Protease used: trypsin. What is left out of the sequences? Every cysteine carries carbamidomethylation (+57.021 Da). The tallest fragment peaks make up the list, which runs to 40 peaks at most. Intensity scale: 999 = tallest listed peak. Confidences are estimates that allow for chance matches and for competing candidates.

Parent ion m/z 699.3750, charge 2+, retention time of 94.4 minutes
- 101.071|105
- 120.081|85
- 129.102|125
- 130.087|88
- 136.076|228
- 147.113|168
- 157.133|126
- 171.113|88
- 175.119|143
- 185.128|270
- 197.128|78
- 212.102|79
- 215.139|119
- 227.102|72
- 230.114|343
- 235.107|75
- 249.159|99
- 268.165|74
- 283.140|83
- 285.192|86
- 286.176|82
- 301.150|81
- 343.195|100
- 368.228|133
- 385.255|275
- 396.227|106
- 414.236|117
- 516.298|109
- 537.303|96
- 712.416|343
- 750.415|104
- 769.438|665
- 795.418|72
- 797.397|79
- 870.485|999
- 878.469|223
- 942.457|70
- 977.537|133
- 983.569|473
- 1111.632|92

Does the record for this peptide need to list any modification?
No.

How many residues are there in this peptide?
13 residues.

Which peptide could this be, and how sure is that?
LGSYVQNVFTAAK (near certain)

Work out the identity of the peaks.
147.113: y1 | 537.303: y5 | 750.415: y7 | 878.469: y8 | 977.537: y9 | 171.113: b2 | 129.102: y1-H2O | 130.087: y1-NH3 | 101.071: imm(Q) | 120.081: imm(F) | 136.076: imm(Y)
Looks chimeric with: LATQLTGPVMPIR, 2+, precursor 698.90. Ions: 175.119: y1 | 185.128: b2 | 286.176: b3 | 385.255: y3 | 414.236: b4 | 516.298: y4 | 712.416: y6 | 769.438: y7 | 870.485: y8 | 983.569: y9 | 1111.632: y10